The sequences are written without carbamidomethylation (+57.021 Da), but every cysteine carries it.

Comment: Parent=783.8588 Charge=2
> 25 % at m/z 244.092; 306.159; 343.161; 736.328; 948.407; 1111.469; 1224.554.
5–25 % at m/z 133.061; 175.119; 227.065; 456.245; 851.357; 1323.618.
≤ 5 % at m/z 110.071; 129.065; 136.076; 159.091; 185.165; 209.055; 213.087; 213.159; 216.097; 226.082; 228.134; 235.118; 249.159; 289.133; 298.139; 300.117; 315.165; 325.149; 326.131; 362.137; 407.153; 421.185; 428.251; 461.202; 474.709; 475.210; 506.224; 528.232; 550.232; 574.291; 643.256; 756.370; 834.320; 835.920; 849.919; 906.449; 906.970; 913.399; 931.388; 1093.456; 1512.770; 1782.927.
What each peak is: 175.119 -> y1; 306.159 -> y2; 421.185 -> y3; 550.232 -> y4; 736.328 -> y6; 851.357 -> y7; 948.407 -> y8; 474.709 -> y8 2+; 1111.469 -> y9; 1224.554 -> y10; 1323.618 -> y11; 244.092 -> b2; 343.161 -> b3; 456.245 -> b4; 289.133 -> y2-NH3; 834.320 -> y7-NH3; 931.388 -> y8-NH3; 1093.456 -> y9-H2O; 226.082 -> b2-H2O; 227.065 -> b2-NH3; 325.149 -> b3-H2O; 326.131 -> b3-NH3; 216.097 -> a2; 315.165 -> a3; 428.251 -> a4; 185.165 -> internal VI-CO; 213.087 -> internal PD; 213.159 -> internal VI; 228.134 -> internal QV; 300.117 -> internal PDS; 528.232 -> internal PDSVE; 643.256 -> internal PDSVED; 136.076 -> imm(Y); 475.210 -> y8 2+ isotope
Assignment: DQVIYPDSVEDMR [0.99]
Mass error: -0.1 ppm | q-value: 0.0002

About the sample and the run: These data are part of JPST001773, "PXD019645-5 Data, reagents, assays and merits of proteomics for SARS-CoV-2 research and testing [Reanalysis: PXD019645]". Deep-scale proteomes of cell line models used in SARS-CoV-2 research (Calu-3, Caco-2, ACE2-transfected A549, Vero E6) and proteome changes upon viral infection of Vero E6 cells, reanalysed here. Proteins were proteolysed with trypsin. Spectra from Orbitrap Fusion Lumos.